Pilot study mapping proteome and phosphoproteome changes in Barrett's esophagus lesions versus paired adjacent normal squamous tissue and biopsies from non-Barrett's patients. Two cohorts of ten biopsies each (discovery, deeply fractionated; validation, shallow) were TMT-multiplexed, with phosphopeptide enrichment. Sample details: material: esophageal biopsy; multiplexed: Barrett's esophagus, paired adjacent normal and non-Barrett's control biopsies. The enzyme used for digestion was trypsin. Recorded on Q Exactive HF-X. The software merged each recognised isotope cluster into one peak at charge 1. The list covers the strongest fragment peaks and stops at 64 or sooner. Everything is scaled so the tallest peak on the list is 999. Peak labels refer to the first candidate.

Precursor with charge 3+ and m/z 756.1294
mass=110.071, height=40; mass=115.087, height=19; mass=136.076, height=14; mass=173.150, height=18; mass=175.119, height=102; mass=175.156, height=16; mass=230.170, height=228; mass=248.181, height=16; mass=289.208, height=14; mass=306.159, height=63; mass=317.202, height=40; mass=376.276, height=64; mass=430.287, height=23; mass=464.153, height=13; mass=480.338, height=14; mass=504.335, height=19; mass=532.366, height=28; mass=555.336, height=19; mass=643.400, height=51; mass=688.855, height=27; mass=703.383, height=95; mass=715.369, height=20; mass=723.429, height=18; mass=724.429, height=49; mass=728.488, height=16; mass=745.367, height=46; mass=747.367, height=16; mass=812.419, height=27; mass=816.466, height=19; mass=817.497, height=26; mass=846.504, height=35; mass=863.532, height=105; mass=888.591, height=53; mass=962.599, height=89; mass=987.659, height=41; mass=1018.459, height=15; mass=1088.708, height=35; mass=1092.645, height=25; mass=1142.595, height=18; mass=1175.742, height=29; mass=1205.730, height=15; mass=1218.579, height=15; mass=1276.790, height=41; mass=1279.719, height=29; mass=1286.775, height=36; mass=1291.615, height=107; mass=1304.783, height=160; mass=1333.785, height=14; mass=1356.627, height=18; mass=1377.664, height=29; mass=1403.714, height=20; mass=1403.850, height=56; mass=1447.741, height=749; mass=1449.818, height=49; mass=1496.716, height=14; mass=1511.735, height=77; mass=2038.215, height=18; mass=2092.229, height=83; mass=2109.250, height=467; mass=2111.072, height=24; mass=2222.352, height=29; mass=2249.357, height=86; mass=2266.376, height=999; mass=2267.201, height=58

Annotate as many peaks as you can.
175.119 y1 | 863.532 y5 | 962.599 y6 | 1279.719 y9 | 317.202 b1 | 888.591 b4 | 987.659 b5 | 1088.708 b6 | 1175.742 b7 | 1304.783 b8 | 1403.850 b9 | 846.504 y5-NH3 | 1286.775 b8-H2O | 289.208 a1 | 1276.790 a8 | 2266.376 precursor | 230.170 whole tag

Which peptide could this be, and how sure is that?
1) (tmt)-SK(tmt)ITVTSEVPFSK(tmt)R, probability 98%

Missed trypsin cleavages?
The peptide has 2, after K2 and K13.

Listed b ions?
b1, b4, b5, b6, b7, b8 and b9.

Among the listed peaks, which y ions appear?
y1, y5, y6 and y9.